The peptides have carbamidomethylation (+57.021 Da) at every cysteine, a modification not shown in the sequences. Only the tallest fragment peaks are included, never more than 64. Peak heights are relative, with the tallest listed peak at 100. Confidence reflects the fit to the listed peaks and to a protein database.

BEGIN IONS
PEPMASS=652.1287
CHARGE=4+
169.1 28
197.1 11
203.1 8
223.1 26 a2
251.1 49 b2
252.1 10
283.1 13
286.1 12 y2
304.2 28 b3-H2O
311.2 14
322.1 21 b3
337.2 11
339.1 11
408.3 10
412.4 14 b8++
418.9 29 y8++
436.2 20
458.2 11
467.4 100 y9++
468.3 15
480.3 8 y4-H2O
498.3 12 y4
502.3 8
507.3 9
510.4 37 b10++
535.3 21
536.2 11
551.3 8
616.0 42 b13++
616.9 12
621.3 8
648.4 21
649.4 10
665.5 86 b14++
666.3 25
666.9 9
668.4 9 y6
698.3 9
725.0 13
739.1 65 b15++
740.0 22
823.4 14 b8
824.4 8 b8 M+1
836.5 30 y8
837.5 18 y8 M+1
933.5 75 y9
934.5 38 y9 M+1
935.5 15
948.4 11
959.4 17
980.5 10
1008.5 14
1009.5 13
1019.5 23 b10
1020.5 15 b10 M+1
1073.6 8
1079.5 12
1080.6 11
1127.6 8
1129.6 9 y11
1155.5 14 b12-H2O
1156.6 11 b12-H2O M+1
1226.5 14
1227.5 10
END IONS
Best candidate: HLAPPGLHPVPGGVFPVPPAAVVLMK(+8)
Reliability: confident, 99%
Modified residues: a heavy SILAC label on K26
Molecular formula: C119[13C]6H197N29[15N]2O27S
Theoretical neutral mass: 2604.4858 Da
Error: -0.0 ppm
Matched intensity: 62%
Backbone bonds with an ion: 12 of 25
Protein: Cleavage stimulation factor subunit 3 (CSTF3, Q12996)
Position in protein: 596-621
Organism: Homo sapiens
Precursor neutral mass: 2604.486 Da
Order taken from the database: H1-L2, P4-H8, P9-V10, P11-G13, P16-V17, P19-A20, A21-V22, V23-L24, M25-K26

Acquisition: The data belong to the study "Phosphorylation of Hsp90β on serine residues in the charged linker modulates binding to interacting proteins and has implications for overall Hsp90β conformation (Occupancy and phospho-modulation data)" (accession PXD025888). Derived from Homo sapiens. The mass spectrometer was Orbitrap Fusion. Fragment masses are of low resolution, good to about 0.5 m/z.